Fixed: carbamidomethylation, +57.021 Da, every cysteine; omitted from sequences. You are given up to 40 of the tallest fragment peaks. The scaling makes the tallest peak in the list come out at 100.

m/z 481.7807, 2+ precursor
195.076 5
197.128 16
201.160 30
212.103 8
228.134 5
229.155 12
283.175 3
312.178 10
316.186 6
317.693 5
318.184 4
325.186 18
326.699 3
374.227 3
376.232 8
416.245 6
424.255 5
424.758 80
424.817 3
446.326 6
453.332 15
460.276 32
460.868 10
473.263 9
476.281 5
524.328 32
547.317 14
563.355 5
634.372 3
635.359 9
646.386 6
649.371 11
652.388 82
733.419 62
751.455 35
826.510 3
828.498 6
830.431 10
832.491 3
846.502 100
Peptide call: [+43.0058]-APVQVIHR
Confidence in the match: 99%
Other candidates: nothing close
Chemical formula: C42H71N15O11 | Monoisotopic mass: 961.5457 Da | Error: +1.1 ppm | Share of listed intensity explained: 49% | Species: Homo sapiens
Annotation:
197.13 internal PV
212.10 b2+
228.13 internal VQ
283.18 a3+
312.18 y2+
318.18 y5-NH3++
325.19 internal PVQ
326.70 y5++
376.23 y6++
416.25 y7-NH3++
424.26 internal PVQV
424.76 y7++
473.26 precursor-NH3++
524.33 y4+
635.36 y5-NH3+
652.39 y5+
751.46 y6+

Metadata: Species sampled: Homo sapiens. The sample: strain: BT-474; material: cultured breast cancer cells; extract: full proteome, hydrophilic strong anion exchange fractionation; fraction: 1. The proteins underwent trypsin digestion. Fragmentation method: HCD.